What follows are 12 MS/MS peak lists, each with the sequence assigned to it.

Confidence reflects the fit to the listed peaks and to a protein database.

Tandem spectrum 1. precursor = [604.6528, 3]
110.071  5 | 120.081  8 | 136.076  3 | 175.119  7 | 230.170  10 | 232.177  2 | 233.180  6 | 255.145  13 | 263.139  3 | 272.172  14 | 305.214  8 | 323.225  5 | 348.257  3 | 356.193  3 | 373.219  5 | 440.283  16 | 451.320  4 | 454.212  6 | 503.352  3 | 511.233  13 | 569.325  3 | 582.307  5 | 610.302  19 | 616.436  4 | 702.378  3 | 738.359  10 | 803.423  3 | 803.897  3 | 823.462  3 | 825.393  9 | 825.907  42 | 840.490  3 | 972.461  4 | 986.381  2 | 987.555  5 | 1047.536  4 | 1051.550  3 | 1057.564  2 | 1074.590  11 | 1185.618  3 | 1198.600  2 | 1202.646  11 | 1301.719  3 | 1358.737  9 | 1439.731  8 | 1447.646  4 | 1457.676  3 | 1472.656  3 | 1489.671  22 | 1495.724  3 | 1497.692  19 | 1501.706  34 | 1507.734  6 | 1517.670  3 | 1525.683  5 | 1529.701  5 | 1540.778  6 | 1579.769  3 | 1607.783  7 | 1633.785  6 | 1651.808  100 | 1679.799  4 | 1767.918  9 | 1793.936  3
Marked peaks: 175.119: y_1 +R, 272.172: y_2 +P, 373.219: y_3 +T, 986.381: y_8, 503.352: b_2 +[+304.2071]-VV, 616.436: b_3 +I, 1439.731: b_10, 1540.778: b_11 +T, 255.145: y_2-NH3, 356.193: y_3-NH3, 110.071: H immonium, 305.214: intact tag
Match: [+304.2071]-VVIIPPHDDC[+45.9877]TPR, highly likely, 90%

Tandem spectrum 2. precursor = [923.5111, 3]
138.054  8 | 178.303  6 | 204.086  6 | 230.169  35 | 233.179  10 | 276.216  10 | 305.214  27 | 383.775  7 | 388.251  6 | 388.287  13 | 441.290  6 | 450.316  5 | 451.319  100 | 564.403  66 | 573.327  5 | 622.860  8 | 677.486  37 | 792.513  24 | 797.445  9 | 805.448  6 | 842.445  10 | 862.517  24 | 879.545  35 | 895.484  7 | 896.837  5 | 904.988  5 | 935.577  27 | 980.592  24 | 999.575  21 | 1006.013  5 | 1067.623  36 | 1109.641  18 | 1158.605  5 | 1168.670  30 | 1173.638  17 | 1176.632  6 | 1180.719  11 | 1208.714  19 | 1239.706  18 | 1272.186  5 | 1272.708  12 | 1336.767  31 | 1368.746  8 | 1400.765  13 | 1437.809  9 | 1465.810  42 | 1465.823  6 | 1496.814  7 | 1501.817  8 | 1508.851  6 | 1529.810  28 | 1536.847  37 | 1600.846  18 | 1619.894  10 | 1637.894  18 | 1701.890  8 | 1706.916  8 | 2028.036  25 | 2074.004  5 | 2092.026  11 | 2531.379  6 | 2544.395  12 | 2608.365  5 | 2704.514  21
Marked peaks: 451.319: y_1 +K(tmtpro), 564.403: y_2 +L, 677.486: y_3 +I, 792.513: y_4 +D, 879.545: y_5 +S, 980.592: y_6 +T, 1067.623: y_7 +S, 1168.670: y_8 +T, 1239.706: y_9 +A, 1368.746: y_10 +E, 1496.814: y_11 +Q, 999.575: b_3 +(tmtpro)-M(ox)K(tmtpro)D, 1173.638: b_5 +SS, 1272.708: b_6 +V, 1400.765: b_7 +Q, 1529.810: b_8 +E, 1600.846: b_9 +A, 1701.890: b_10 +T, 2092.026: b_14, 388.251: y_4-NH3 2+, 862.517: y_5-NH3, 935.577: b_3-CH4SO, 1109.641: b_5-CH4SO, 1208.714: b_6-CH4SO, 1336.767: b_7-CH4SO, 1465.810: b_8-CH4SO, 1536.847: b_9-CH4SO, 1637.894: b_10-CH4SO, 842.445: b_10-H2O 2+, 2028.036: b_14-CH4SO, 2074.004: b_14-H2O, 1501.817: a_8, 305.214: intact tag
Match: (tmtpro)-M(ox)K(tmtpro)DSSVQEATSTSDILK(tmtpro), almost certain, 99%

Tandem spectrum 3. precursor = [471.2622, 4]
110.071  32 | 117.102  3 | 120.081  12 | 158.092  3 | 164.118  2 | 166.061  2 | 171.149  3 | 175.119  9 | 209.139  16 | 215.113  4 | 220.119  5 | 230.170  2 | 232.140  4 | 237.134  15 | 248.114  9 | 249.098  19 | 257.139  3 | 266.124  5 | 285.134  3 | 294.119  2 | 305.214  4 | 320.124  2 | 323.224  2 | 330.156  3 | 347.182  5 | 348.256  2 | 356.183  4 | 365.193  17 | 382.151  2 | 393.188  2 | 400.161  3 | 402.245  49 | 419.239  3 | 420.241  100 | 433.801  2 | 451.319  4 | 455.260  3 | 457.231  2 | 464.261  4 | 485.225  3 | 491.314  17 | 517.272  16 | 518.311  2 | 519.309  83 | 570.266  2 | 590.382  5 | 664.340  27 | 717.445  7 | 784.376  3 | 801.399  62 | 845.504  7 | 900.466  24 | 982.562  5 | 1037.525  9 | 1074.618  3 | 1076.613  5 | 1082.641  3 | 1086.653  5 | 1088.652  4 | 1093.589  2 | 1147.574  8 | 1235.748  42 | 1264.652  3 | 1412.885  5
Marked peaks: 175.119: y_1 +R, 232.140: y_2 +G, 402.245: y_4 +GL, 517.272: y_5 +D, 664.340: y_6 +F, 801.399: y_7 +H, 900.466: y_8 +V, 1037.525: y_9 +H, 1264.652: y_11 +VQ, 420.241: b_1 +(tmtpro)-D, 519.309: b_2 +V, 717.445: b_4 +VV, 845.504: b_5 +Q, 982.562: b_6 +H, 158.092: y_1-NH3, 215.113: y_2-NH3, 784.376: y_7-NH3, 1147.574: y_10-H2O, 491.314: a_2, 590.382: a_3, 209.139: internal HV-CO, 237.134: internal HV, 257.139: internal HF-CO, 266.124: internal QH, 285.134: internal HF, 320.124: internal FDG, 365.193: internal VQH, 400.161: internal HFD, 464.261: internal VVQH, 110.071: H immonium, 120.081: F immonium, 305.214: intact tag
Match: (tmtpro)-DVVVQHVHFDGLGR, almost certain, 99%

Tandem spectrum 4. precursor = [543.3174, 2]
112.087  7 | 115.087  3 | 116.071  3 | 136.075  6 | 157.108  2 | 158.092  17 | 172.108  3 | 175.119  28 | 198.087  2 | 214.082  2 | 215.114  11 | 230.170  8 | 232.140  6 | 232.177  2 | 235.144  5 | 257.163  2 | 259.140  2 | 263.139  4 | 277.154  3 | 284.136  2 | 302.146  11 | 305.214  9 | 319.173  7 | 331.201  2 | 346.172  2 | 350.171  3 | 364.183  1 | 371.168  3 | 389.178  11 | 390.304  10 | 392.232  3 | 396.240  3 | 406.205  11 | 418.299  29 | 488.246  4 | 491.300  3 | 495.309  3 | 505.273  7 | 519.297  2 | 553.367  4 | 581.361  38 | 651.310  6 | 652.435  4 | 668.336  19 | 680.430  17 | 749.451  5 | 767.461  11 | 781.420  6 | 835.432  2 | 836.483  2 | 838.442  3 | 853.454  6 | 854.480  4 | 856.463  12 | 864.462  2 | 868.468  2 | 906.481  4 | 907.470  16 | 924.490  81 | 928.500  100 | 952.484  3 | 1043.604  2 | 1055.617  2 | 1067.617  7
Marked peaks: 175.119: y_1 +R, 232.140: y_2 +G, 319.173: y_3 +S, 406.205: y_4 +S, 505.273: y_5 +V, 668.336: y_6 +Y, 418.299: b_1 +(tmtpro)-L, 581.361: b_2 +Y, 680.430: b_3 +V, 767.461: b_4 +S, 157.108: y_1-H2O, 158.092: y_1-NH3, 215.114: y_2-NH3, 302.146: y_3-NH3, 389.178: y_4-NH3, 488.246: y_5-NH3, 651.310: y_6-NH3, 749.451: b_4-H2O, 836.483: b_5-H2O, 390.304: a_1, 553.367: a_2, 652.435: a_3, 235.144: internal YV-CO, 263.139: internal YV, 350.171: internal YVS, 112.087: R-NH3 immonium, 136.075: Y immonium, 305.214: intact tag
Match: (tmtpro)-LYVSSGR, almost certain, 99%

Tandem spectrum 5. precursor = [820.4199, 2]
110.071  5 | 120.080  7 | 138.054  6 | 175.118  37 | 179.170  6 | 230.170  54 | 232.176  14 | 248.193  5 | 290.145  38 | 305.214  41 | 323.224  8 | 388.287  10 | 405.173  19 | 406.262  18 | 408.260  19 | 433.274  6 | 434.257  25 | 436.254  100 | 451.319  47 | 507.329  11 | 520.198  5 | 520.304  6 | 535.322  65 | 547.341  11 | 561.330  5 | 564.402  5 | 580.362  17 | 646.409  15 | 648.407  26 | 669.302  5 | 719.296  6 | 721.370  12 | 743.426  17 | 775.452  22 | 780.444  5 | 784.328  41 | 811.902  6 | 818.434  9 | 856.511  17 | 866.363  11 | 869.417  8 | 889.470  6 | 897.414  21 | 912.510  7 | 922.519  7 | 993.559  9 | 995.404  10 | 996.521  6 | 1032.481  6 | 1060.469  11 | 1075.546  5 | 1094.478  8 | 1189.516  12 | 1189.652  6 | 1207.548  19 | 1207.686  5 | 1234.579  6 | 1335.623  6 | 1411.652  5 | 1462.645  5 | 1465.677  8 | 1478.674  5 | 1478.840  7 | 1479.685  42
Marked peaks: 451.319: y_1 +K[+304.2071], 580.362: y_2 +E, 743.426: y_3 +Y, 856.511: y_4 +L, 1234.579: y_7 +NC[+45.9877]D, 406.262: b_1 +[+304.2071]-T, 520.304: b_2 +N, 669.302: b_3 +C[+45.9877], 784.328: b_4 +D, 897.414: b_5 +L, 1060.469: b_6 +Y, 1189.516: b_7 +E, 869.417: a_5, 1032.481: a_6, 811.902: prec-NH3 2+, 305.214: intact tag
Match: [+304.2071]-TNC[+45.9877]DLYEK[+304.2071], highly likely, 90%

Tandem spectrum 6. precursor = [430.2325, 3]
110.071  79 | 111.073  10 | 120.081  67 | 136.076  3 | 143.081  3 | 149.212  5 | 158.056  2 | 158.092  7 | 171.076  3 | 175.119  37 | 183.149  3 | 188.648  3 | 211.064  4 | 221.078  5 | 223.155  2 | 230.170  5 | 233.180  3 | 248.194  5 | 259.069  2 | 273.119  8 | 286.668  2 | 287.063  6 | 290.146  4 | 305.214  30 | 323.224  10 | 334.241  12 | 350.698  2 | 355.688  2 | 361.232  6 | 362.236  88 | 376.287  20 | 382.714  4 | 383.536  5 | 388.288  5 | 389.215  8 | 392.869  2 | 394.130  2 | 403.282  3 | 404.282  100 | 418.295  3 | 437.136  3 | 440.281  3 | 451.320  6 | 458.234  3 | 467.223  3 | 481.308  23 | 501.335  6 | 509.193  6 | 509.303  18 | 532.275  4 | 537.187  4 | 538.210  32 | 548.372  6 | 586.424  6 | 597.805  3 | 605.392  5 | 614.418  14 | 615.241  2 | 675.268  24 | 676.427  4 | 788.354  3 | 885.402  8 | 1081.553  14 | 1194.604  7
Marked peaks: 175.119: y_1 +R, 290.146: y_2 +D, 389.215: y_3 +V, 538.210: y_4 +C[+45.9877], 675.268: y_5 +H, 788.354: y_6 +L, 885.402: y_7 +P, 404.282: b_1 +[+304.2071]-V, 501.335: b_2 +P, 614.418: b_3 +L, 158.092: y_1-NH3, 273.119: y_2-NH3, 376.287: a_1, 586.424: a_3, 259.069: internal HC[+45.9877]-CO, 287.063: internal HC[+45.9877], 110.071: H immonium, 305.214: intact tag, 111.073: H immonium M+1
Match: [+304.2071]-VPLHC[+45.9877]VDR, highly likely, 90%

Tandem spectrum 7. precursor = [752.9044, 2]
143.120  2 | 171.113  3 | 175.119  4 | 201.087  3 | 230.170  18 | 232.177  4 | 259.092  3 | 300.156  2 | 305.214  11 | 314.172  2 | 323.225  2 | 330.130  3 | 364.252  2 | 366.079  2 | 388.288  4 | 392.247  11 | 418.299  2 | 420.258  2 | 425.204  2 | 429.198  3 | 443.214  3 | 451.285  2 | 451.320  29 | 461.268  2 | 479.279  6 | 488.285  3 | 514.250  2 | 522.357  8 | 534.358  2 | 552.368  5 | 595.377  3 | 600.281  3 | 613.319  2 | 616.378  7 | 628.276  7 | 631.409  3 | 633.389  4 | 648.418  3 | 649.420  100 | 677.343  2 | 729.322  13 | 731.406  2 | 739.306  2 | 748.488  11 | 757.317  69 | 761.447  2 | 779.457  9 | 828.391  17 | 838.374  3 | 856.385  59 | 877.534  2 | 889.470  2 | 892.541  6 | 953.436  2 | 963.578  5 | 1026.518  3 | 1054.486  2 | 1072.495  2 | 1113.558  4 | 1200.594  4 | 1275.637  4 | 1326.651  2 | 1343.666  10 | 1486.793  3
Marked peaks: 451.320: y_1 +K[+304.2071], 552.368: y_2 +T, 649.420: y_3 +P, 748.488: y_4 +V, 877.534: y_5 +E, 1026.518: y_6 +C[+45.9877], 1113.558: y_7 +S, 392.247: b_1 +[+304.2071]-S, 479.279: b_2 +S, 628.276: b_3 +C[+45.9877], 757.317: b_4 +E, 856.385: b_5 +V, 953.436: b_6 +P, 1054.486: b_7 +T, 534.358: y_2-H2O, 631.409: y_3-H2O, 461.268: b_2-H2O, 739.306: b_4-H2O, 838.374: b_5-H2O, 364.252: a_1, 451.285: a_2, 600.281: a_3, 729.322: a_4, 828.391: a_5, 366.079: internal SC[+45.9877]E, 305.214: intact tag
Match: [+304.2071]-SSC[+45.9877]EVPTK[+304.2071], highly likely, 90%

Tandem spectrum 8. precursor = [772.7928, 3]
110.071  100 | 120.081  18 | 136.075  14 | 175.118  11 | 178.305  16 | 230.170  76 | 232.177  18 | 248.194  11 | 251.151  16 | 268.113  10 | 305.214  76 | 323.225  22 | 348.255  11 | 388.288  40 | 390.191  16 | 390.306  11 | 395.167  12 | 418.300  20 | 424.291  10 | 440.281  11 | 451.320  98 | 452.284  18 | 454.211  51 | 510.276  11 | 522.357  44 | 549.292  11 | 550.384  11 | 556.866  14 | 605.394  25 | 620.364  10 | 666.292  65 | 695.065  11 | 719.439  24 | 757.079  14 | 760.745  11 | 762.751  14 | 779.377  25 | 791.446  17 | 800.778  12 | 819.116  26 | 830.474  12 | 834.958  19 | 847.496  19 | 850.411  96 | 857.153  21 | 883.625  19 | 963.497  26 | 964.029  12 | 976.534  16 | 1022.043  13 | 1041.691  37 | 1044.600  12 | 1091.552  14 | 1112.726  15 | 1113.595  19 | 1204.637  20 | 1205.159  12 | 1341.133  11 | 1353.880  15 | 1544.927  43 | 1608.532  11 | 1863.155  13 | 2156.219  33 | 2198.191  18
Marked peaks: 451.320: y_1 +K[+304.2071], 883.625: y_2 +K[+304.2071], 1041.691: y_4 +GT, 1112.726: y_5 +A, 556.866: y_5 2+, 1353.880: y_7 +QL, 1863.155: y_12, 454.211: b_1 +[+304.2071]-C[+45.9877], 666.292: b_3 +PD, 779.377: b_4 +I, 850.411: b_5 +A, 963.497: b_6 +I, 1091.552: b_7 +Q, 1204.637: b_8 +L, 305.214: intact tag
Match: [+304.2071]-C[+45.9877]PDIAIQLAGTK[+304.2071]K[+304.2071], highly likely, 90%

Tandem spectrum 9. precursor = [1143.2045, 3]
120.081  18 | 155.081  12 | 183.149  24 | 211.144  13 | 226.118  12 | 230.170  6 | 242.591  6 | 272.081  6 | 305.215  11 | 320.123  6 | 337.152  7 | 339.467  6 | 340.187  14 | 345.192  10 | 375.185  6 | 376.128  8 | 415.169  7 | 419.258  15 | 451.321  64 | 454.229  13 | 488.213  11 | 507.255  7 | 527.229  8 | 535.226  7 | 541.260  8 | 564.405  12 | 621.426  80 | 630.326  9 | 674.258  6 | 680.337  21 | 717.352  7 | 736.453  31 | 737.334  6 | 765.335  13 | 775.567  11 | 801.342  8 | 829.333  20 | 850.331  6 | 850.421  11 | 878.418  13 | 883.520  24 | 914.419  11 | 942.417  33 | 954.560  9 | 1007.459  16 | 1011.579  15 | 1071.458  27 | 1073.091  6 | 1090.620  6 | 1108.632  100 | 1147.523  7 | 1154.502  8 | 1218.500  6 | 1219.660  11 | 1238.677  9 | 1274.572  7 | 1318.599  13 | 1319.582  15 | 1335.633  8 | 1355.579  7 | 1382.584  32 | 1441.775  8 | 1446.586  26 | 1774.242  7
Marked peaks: 451.321: y_1 +K[+304.2071], 564.405: y_2 +L, 621.426: y_3 +G, 736.453: y_4 +D, 883.520: y_5 +F, 954.560: y_6 +A, 1011.579: y_7 +G, 1108.632: y_8 +P, 1441.775: y_11 +GFE, 419.258: b_1 +[+304.2071]-N, 680.337: b_3 +M[+15.9949]N, 829.333: b_4 +C[+45.9877], 942.417: b_5 +I, 1071.458: b_6 +E, 1218.500: b_7 +M[+15.9949], 1446.586: b_10 +GGN, 1090.620: y_8-H2O, 1219.660: y_9-H2O, 765.335: b_4-CH4SO, 878.418: b_5-CH4SO, 1007.459: b_6-CH4SO, 1154.502: b_7-CH4SO, 1382.584: b_10-CH4SO, 801.342: a_4, 914.419: a_5, 155.081: internal PG, 183.149: internal PL-CO, 211.144: internal PL, 226.118: internal PGA, 320.123: internal FDG, 340.187: internal PLE, 376.128: internal M[+15.9949]GGN, 454.229: internal NPLE, 488.213: internal PGAFD, 541.260: internal PLENS, 120.081: F immonium, 305.215: intact tag
Match: [+304.2071]-NM[+15.9949]NC[+45.9877]IEM[+15.9949]GGNPLENSGFEPGAFDGLK[+304.2071], highly likely, 90%

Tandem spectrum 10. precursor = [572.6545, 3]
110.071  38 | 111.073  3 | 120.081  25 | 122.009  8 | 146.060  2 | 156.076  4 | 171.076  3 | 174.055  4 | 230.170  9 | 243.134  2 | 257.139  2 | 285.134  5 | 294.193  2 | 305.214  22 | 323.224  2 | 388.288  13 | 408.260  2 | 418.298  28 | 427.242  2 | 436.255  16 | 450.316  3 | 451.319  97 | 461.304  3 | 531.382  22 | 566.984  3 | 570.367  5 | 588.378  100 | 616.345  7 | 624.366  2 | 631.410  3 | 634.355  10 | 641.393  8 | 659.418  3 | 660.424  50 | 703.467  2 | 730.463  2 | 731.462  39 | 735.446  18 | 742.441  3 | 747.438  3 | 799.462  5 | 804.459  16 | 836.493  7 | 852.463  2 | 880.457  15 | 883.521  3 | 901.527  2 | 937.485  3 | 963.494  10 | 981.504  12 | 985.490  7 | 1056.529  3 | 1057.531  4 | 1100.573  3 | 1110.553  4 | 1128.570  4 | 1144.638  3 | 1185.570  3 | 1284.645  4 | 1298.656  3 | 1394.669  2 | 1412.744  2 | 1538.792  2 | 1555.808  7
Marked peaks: 451.319: y_1 +K[+304.2071], 588.378: y_2 +H, 735.446: y_3 +F, 836.493: y_4 +T, 985.490: y_5 +C[+45.9877], 1056.529: y_6 +A, 1185.570: y_7 +E, 1298.656: y_8 +L, 418.298: b_1 +[+304.2071]-L, 531.382: b_2 +L, 660.424: b_3 +E, 731.462: b_4 +A, 880.457: b_5 +C[+45.9877], 981.504: b_6 +T, 1128.570: b_7 +F, 570.367: y_2-H2O, 963.494: b_6-H2O, 1110.553: b_7-H2O, 703.467: a_4, 852.463: a_5, 1100.573: a_7, 243.134: internal LE, 257.139: internal FH-CO, 285.134: internal FH, 110.071: H immonium, 120.081: F immonium, 305.214: intact tag, 111.073: H immonium M+1, 1057.531: y_6 M+1
Match: [+304.2071]-LLEAC[+45.9877]TFHK[+304.2071], highly likely, 90%

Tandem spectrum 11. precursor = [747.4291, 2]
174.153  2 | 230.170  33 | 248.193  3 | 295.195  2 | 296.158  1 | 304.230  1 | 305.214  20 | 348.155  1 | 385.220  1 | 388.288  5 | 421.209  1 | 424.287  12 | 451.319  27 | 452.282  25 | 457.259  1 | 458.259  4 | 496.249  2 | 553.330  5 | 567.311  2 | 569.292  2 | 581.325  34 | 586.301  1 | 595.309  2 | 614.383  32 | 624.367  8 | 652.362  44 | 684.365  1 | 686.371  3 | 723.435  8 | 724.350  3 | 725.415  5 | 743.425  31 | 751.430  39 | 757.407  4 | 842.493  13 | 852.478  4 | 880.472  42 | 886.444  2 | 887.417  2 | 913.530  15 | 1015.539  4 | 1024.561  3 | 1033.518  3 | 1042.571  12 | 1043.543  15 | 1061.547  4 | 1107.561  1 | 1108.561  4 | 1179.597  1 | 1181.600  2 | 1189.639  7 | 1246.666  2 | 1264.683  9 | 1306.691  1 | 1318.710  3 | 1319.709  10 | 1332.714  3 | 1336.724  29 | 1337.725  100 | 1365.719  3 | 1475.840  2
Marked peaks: 451.319: y_1 +K(tmtpro), 614.383: y_2 +Y, 743.425: y_3 +E, 842.493: y_4 +V, 913.530: y_5 +A, 1042.571: y_6 +E, 452.282: b_1 +(tmtpro)-F, 581.325: b_2 +E, 652.362: b_3 +A, 751.430: b_4 +V, 880.472: b_5 +E, 1043.543: b_6 +Y, 725.415: y_3-H2O, 1024.561: y_6-H2O, 424.287: a_1, 553.330: a_2, 624.367: a_3, 723.435: a_4, 852.478: a_5, 1015.539: a_6, 305.214: intact tag
Match: (tmtpro)-FEAVEYK(tmtpro), almost certain, 99%

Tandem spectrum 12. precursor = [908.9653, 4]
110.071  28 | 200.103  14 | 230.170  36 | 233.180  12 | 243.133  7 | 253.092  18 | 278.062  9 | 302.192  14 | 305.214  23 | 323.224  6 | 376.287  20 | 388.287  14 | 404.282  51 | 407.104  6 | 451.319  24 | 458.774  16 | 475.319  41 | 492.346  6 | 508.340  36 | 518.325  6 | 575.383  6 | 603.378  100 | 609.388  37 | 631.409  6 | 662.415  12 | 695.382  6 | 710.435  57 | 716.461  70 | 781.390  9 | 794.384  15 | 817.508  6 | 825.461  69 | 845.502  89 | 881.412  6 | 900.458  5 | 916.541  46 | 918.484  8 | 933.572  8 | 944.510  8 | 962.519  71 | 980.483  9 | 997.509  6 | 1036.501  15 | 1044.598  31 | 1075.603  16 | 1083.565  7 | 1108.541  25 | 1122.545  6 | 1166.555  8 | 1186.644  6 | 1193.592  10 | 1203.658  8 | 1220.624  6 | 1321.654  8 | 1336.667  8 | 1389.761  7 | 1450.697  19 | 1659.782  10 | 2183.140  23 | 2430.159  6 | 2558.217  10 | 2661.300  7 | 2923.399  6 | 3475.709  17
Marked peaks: 451.319: y_1 +K[+304.2071], 508.340: y_2 +G, 609.388: y_3 +T, 710.435: y_4 +T, 825.461: y_5 +D, 962.519: y_6 +H, 1075.603: y_7 +I, 1203.658: y_8 +Q, 1389.761: y_10 +SV, 695.382: y_10 2+, 2183.140: y_14, 1220.624: y_16 2+ +QE, 404.282: b_1 +[+304.2071]-V, 475.319: b_2 +A, 603.378: b_3 +Q, 716.461: b_4 +L, 845.502: b_5 +E, 916.541: b_6 +A, 1044.598: b_7 +Q, 1193.592: b_8 +C[+45.9877], 1321.654: b_9 +Q, 1450.697: b_10 +E, 1122.545: b_14 2+, 2430.159: b_16 +SV, 2558.217: b_17 +Q, 2923.399: b_20 +IHD, 944.510: y_6-H2O, 1186.644: y_8-NH3, 1083.565: y_14-NH3 2+, 376.287: a_1, 575.383: a_3, 817.508: a_5, 200.103: internal AQ, 243.133: internal LE, 253.092: internal HD, 278.062: internal QC[+45.9877], 407.104: internal C[+45.9877]QE, 794.384: internal PC[+45.9877]K[+304.2071]D, 881.412: internal PC[+45.9877]K[+304.2071]DS, 980.483: internal PC[+45.9877]K[+304.2071]DSV, 110.071: H immonium, 305.214: intact tag
Match: [+304.2071]-VAQLEAQC[+45.9877]QEPC[+45.9877]K[+304.2071]DSVQIHDTTGK[+304.2071], highly likely, 90%

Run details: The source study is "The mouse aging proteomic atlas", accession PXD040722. The sample was sourced from Mus musculus. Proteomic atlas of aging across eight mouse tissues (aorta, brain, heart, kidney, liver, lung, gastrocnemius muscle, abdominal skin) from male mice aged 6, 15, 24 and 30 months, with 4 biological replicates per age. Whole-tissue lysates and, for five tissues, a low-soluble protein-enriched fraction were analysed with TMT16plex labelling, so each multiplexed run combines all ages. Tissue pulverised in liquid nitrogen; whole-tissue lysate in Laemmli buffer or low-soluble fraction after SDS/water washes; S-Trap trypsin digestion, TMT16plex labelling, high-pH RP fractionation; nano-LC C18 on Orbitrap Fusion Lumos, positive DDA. Enzymatic digestion was performed using trypsin. Tandem mass spectra were obtained on Orbitrap Fusion Lumos.